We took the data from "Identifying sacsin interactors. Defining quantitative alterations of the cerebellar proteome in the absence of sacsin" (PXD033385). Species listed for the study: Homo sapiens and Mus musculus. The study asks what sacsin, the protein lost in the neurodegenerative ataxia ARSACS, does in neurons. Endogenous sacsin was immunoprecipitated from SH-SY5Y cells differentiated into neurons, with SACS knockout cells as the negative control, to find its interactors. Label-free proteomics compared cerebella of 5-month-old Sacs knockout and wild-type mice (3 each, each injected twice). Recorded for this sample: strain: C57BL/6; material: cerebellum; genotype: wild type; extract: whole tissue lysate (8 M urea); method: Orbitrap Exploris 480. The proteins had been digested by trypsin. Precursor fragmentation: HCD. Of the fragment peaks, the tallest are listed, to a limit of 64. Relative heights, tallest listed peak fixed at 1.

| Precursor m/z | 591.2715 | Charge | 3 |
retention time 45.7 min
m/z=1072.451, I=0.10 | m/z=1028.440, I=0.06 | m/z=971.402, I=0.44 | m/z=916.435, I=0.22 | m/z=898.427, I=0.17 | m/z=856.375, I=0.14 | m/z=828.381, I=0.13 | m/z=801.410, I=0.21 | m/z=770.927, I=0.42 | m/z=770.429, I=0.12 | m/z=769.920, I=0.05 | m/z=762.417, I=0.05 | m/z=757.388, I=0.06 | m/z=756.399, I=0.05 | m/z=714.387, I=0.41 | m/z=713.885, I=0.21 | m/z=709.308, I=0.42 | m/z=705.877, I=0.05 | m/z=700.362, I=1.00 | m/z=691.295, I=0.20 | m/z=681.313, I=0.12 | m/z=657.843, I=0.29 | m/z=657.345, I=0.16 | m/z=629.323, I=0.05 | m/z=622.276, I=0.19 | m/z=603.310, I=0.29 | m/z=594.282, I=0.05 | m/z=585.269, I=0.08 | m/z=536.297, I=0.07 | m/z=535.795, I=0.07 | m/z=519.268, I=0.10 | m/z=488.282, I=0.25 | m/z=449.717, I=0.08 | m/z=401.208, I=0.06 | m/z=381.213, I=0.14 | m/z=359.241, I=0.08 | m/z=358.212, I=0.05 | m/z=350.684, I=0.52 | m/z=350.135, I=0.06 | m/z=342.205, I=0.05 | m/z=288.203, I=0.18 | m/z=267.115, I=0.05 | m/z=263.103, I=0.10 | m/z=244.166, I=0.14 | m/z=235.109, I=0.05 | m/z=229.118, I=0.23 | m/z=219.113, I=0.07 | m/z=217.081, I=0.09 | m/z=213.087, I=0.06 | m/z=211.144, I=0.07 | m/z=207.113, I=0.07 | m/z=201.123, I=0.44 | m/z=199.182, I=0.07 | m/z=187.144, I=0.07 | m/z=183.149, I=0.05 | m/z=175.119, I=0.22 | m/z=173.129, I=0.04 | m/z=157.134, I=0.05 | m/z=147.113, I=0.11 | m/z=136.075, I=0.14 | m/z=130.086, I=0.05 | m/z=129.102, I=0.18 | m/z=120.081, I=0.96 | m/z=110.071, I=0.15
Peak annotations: immonium F 120.081; y1 175.119; int SF-CO 207.113; int PD 213.087; int DT 217.081; int SF 235.109; int FD 263.103; y2 288.203; int SFD 350.135; y6^2 350.684; y3 359.241; y7^2 401.208; y8-H2O^2 449.717; y4 488.282; b5 519.268; precursor-H2O^3 585.269; a6 594.282; y5 603.310; b6 622.276; a7 681.313; b7-H2O 691.295; y6 700.362; b7 709.308; y7 801.410; a8 828.381; b8 856.375; y8-H2O 898.427; y8 916.435; b9 971.402; b10 1072.451
First choice: GRGTFCSFDTPDEAIR
Conf.: almost certain, 99%
Molecular formula: C75H114N22O26S
Calculated mass: 1770.7995 Da
Error: -3.9 ppm
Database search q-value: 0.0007
From protein: 4-aminobutyrate aminotransferase, mitochondrial (Abat, P61922)
Position in protein: 435-450
Neutral mass: 1770.793 Da